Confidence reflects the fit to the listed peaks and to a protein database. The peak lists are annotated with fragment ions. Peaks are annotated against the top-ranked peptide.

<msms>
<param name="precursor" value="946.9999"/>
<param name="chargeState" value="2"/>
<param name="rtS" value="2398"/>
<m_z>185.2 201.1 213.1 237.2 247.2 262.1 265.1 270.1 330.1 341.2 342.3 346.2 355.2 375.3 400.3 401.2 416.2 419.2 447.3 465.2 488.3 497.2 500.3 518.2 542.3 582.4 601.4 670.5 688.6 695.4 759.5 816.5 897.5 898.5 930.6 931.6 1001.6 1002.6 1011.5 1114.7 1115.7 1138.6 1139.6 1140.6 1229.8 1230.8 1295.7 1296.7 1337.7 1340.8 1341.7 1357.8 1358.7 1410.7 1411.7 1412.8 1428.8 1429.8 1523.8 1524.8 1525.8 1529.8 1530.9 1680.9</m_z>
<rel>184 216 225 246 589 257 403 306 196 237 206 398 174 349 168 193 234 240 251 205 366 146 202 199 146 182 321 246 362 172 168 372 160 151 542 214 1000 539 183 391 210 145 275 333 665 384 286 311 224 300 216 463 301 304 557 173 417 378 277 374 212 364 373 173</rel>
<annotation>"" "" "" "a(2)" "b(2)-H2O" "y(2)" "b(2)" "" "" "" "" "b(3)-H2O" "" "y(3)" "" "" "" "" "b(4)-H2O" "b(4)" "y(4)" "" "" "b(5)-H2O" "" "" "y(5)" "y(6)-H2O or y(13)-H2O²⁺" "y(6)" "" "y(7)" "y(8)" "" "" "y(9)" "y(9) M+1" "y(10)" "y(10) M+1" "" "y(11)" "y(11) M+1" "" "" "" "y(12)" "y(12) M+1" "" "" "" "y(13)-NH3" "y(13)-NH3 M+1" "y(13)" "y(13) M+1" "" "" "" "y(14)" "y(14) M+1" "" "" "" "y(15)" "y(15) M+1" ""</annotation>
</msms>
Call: YTVTAQDIANGASLILDK (0.99)
PTMs: none; Chemical formula: C83H137N21O29; Calculated monoisotopic mass: 1891.9891 Da; Mass error: -2.0 ppm; Explained intensity: 60%; Bond coverage: 15 of 17; Observed mass: 1891.985 Da; Stretches of unproven order: Y1-T2, D17-K18

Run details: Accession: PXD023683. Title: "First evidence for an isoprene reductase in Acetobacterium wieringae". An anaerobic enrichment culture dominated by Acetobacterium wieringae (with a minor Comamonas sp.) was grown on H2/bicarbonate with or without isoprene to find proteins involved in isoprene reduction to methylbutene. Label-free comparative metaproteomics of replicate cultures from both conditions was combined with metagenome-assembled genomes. Sample conditions: organism: enrichment culture (Acetobacterium wieringae and Comamonas sp.); material: cells; medium: H2/bicarbonate minimal medium; treatment: isoprene; time: 10 days. Enzyme used for proteolysis: trypsin. Fragmentation by HCD; spectra measured on Orbitrap Fusion Lumos. Fragment masses are of low resolution, good to about 0.5 m/z.